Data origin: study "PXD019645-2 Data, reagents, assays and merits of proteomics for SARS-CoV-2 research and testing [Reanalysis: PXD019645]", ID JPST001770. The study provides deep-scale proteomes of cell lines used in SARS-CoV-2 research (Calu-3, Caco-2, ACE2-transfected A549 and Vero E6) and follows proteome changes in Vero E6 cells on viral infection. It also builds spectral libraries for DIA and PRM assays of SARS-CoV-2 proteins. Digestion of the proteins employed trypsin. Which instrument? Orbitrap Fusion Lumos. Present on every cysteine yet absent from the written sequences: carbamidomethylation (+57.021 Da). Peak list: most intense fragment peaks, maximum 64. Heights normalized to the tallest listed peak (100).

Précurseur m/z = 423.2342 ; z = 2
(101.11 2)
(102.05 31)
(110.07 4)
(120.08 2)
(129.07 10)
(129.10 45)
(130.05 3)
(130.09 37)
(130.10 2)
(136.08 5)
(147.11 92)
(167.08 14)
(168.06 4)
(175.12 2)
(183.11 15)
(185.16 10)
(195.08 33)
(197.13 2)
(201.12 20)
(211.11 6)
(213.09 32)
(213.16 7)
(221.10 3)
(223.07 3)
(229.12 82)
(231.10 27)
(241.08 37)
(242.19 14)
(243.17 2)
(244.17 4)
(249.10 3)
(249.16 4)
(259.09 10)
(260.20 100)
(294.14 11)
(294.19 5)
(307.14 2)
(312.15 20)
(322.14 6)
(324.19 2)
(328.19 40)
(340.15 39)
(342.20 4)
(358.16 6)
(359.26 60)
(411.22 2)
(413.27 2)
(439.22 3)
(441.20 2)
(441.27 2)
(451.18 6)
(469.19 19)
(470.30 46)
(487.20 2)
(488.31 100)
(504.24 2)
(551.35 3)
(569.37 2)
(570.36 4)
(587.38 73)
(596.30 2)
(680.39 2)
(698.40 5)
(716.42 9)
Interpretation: EEVEVLK
Estimated probability: 0.99
Modifications: none
Formula: C37H64N8O14
Calculated monoisotopic mass: 844.4542 Da
Precursor error: -0.4 ppm
Explained intensity: 82%
Precursor neutral mass: 844.454 Da
Peak annotations:
* 101.11 = imm(K)
* 102.05 = a1+
* 129.10 = y1-H2O+
* 130.09 = y1-NH3+
* 147.11 = y1+
* 185.16 = int VL-CO
* 201.12 = int EV-CO
* 211.11 = int EV-H2O
* 213.16 = int VL
* 229.12 = int EV
* 231.10 = a2+
* 241.08 = b2-H2O+
* 242.19 = y2-H2O+
* 243.17 = y2-NH3+
* 259.09 = b2+
* 260.20 = y2+
* 294.19 = y5++
* 324.19 = int EVL-H2O
* 328.19 = int VEV
* 340.15 = b3-H2O+
* 342.20 = int EVL
* 358.16 = b3+
* 359.26 = y3+
* 441.27 = int VEVL
* 469.19 = b4-H2O+
* 470.30 = y4-H2O+
* 487.20 = b4+
* 488.31 = y4+
* 569.37 = y5-H2O+
* 587.38 = y5+
* 698.40 = y6-H2O+
* 716.42 = y6+